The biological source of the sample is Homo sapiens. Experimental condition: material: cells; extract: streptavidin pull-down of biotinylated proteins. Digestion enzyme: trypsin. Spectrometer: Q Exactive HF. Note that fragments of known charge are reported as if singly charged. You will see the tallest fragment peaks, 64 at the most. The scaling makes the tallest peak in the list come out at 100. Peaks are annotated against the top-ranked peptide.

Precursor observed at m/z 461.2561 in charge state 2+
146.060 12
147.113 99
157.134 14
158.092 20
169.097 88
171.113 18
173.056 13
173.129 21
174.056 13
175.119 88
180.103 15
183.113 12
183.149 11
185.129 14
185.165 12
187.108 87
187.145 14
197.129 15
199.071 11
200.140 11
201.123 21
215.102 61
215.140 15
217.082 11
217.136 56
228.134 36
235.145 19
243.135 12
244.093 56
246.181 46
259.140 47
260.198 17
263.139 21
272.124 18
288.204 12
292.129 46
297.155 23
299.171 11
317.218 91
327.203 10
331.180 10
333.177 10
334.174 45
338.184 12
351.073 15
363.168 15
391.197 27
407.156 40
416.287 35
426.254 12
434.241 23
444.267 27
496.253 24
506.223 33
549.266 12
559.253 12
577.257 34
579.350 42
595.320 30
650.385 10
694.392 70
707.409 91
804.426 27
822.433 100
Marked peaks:
147.113,y1 +K
246.181,y2 +V
317.218,y3 +A
416.287,y4 +V
579.350,y5 +Y
650.385,y6 +A
707.409,y7 +G
822.433,y8 +D
215.102,b2 +VD
272.124,b3 +G
506.223,b5 +AY
804.426,y8-H2O
187.108,a2
244.093,internal-DGA
292.129,internal-GAY
334.174,internal-AYV
391.197,internal-GAYV
407.156,internal-DGAY
Candidates, best first:
  VDGAYVAVK - 99%
Modifications: none
Formula: C42H68N10O13
Mass error: +1.0 ppm
Bonds covered: 8 of 8
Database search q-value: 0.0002
Source protein: E3 ubiquitin-protein ligase UBR5 (UBR5, O95071)
Taxon: Homo sapiens
Residues the ladder does not order: none